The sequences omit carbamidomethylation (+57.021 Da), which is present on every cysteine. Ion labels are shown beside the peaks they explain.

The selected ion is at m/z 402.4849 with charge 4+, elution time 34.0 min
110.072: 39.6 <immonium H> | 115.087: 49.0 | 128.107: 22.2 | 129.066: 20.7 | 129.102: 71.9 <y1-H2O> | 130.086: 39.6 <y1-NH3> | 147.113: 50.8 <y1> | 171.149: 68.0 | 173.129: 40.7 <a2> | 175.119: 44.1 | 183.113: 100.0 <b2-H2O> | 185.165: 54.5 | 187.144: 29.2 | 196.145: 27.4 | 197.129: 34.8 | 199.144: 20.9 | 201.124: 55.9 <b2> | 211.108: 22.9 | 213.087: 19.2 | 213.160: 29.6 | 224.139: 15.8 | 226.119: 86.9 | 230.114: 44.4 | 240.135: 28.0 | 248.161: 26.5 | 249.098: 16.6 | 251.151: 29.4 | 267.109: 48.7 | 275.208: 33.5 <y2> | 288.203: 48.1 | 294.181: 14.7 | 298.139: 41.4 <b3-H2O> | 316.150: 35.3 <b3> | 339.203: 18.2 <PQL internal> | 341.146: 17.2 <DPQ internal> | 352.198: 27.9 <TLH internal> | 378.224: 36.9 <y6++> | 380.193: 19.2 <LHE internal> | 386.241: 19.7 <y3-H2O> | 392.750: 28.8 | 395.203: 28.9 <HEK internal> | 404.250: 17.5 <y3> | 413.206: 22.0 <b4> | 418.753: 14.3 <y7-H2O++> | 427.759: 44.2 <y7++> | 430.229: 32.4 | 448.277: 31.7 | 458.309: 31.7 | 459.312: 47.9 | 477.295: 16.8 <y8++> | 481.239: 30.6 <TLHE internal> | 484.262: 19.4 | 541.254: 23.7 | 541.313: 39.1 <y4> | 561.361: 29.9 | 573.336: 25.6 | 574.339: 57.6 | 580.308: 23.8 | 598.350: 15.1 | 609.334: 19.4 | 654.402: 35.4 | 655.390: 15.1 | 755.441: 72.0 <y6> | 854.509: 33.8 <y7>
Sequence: VTDPQLVVTLHEKK
P(correct): 99%
Bonds covered: 10 of 13
Taxon: Homo sapiens
Precursor neutral mass: 1605.910 Da

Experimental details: Sample species: Homo sapiens. Peptides were generated by digestion with trypsin. Fragmentation technique: HCD.